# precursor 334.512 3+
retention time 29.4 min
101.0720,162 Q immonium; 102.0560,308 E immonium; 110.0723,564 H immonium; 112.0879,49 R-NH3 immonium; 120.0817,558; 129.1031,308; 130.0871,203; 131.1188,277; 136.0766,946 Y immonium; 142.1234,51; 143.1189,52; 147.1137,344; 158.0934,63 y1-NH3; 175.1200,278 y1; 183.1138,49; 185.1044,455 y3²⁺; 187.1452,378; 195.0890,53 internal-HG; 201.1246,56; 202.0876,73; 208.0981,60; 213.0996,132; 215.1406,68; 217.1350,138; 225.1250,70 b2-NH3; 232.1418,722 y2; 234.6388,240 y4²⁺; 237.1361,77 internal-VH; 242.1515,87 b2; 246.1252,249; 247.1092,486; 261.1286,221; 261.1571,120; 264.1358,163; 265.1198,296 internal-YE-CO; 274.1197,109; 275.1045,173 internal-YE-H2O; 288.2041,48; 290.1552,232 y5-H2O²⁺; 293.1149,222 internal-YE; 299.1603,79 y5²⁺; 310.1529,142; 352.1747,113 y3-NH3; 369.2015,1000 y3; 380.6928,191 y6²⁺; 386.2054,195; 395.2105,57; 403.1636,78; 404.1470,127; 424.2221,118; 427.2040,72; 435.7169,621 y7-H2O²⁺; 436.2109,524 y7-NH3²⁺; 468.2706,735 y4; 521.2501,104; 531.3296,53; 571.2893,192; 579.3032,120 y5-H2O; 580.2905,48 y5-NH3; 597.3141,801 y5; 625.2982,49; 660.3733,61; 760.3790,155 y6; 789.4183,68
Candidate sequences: {"IQYEVHGR": "99%"}
Mods: none; Matched intensity: 63%; Backbone bonds with an ion: 6 of 7; Species: Homo sapiens; Neutral mass: 1000.514 Da

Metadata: This one is from Homo sapiens. Experimental condition: material: saliva; clinical group: healthy. Proteolysis was carried out with trypsin. How were the ions fragmented? By HCD.